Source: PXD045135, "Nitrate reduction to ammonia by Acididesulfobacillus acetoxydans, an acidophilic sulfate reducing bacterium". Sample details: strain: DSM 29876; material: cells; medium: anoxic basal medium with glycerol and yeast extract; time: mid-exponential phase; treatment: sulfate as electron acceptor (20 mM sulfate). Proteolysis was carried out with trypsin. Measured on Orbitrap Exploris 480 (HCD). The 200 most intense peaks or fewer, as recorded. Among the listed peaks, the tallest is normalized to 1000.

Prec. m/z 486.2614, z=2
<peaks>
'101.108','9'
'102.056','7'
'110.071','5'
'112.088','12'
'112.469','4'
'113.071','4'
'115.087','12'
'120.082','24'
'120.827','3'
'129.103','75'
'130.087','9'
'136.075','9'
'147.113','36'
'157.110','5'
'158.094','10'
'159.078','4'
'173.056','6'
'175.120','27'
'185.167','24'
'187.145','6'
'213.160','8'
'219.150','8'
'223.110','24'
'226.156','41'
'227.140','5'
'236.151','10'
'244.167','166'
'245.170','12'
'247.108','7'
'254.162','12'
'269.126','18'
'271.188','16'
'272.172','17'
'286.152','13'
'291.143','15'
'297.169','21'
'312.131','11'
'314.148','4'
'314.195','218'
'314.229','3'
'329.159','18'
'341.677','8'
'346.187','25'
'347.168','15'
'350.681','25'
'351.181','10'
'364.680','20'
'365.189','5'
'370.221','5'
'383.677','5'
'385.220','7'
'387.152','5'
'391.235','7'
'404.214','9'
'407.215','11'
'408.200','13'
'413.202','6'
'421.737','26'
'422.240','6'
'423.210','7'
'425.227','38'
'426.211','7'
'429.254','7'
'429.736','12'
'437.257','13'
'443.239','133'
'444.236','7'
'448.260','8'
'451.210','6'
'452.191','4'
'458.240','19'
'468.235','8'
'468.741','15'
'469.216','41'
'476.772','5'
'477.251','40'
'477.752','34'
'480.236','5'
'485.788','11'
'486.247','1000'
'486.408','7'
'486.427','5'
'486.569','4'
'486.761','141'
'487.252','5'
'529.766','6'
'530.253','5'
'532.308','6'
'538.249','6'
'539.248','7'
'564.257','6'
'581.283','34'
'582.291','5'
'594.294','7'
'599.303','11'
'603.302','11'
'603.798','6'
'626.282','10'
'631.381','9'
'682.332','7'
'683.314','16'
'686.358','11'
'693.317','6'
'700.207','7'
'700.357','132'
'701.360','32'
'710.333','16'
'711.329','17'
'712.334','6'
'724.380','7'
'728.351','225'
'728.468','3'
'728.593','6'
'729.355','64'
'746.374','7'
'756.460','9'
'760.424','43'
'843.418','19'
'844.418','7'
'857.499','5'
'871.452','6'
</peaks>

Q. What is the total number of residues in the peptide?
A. A total of 8 residues.

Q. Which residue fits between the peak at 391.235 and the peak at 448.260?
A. Taking the difference yields 57.025, in agreement with glycine (G), residue mass 57.021.

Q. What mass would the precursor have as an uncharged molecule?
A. It is 970.508 Da, since (m/z − 1.00728) × 2 gives that value.

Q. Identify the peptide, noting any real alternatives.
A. ERHTGFPK, firm, 99%

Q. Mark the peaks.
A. 101.108 immonium K; 102.056 a1; 110.071 immonium H; 112.088 immonium R-NH3; 120.082 immonium F; 129.103 y1-H2O; 130.087 y1-NH3; 147.113 y1; 226.156 y2-H2O; 227.140 y2-NH3; 244.167 y2; 245.170 y2 M+1; 269.126 b2-NH3; 286.152 b2; 291.143 b5++; 364.680 b6++; 391.235 y3; 413.202 b7++; 421.737 y7++; 422.240 y7++ M+1; 423.210 b3; 448.260 y4; 477.251 parent-H2O++; 477.752 parent-H2O++ M+1; 564.257 b5-NH3; 581.283 b5; 582.291 b5 M+1; 686.358 y6; 700.357 a6; 701.360 a6 M+1; 710.333 b6-H2O; 711.329 b6-NH3; 712.334 b6-NH3 M+1; 728.351 b6; 729.355 b6 M+1
Another precursor seems to contribute: VIEVKAGEK [z=2] - 213.160 b2; 404.214 y4; 532.308 y5; 631.381 y6; 760.424 y7